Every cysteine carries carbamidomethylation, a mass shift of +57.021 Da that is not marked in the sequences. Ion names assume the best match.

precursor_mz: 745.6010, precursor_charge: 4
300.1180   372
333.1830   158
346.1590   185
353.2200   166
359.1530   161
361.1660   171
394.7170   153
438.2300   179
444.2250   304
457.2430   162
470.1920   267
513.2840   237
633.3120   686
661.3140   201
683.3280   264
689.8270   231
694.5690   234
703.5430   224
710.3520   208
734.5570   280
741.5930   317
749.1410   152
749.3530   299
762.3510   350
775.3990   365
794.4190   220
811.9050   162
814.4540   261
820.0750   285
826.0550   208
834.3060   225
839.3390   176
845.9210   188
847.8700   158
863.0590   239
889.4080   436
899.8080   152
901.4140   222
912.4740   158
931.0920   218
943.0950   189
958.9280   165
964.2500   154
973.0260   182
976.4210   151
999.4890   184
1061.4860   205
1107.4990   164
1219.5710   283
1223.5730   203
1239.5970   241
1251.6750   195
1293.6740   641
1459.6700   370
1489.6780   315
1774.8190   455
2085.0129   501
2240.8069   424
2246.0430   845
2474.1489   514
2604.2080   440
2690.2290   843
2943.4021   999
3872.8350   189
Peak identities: y(5) 633.31 | y(6) +E 762.35 | y(10) 1219.57 | y(18) 2246.04 | y(18)+++ 749.35 | y(20) +EV 2474.15 | y(22) +SE 2690.23 | y(23)+++ +T 931.09 | b(4)-H2O 359.15
Top hit: TSTSEEVCSFYLKIDTQDIEASHYR [0.90]
Monoisotopic mass: 2978.3604 Da | Mass error: +4.9 ppm | Explained intensity: 23% | Backbone bonds with an ion: 7 of 24 | Residues the ladder does not order: T1-S2, S4-E5, E6-V7, C8-D15, T16-I19, A21-R25

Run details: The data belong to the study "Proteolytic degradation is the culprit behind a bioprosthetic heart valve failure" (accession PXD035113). The analysed material came from Homo sapiens. Enzyme used for proteolysis: trypsin. Run on maXis.